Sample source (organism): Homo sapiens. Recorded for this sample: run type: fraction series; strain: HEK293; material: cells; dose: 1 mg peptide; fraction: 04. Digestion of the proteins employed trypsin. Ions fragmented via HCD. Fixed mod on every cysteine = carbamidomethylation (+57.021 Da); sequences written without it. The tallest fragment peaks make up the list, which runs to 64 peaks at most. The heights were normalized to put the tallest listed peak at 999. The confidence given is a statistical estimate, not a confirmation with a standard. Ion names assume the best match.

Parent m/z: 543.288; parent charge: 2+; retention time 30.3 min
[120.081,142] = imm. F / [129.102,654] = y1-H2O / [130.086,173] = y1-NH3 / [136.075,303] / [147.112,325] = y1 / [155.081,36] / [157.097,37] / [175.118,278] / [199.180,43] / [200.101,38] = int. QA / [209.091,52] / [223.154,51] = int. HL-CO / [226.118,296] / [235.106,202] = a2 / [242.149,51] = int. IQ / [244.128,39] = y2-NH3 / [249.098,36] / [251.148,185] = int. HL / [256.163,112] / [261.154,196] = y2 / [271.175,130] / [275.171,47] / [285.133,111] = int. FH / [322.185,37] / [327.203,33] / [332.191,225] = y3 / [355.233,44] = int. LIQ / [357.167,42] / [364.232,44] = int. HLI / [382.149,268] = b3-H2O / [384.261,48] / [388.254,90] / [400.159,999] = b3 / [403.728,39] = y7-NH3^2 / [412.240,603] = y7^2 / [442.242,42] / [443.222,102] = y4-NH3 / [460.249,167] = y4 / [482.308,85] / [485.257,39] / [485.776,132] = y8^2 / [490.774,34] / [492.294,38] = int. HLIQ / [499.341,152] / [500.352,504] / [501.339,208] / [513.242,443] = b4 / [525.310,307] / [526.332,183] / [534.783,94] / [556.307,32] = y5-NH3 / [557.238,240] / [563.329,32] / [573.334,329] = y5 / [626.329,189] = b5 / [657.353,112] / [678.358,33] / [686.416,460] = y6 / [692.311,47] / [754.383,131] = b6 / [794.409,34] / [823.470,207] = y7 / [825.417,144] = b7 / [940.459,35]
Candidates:
- DFHLIQANK	70%
- N[+0.9840]FHLIQANK	20%
More than one sequence is compatible with the scan.
Observed mass: 1084.561 Da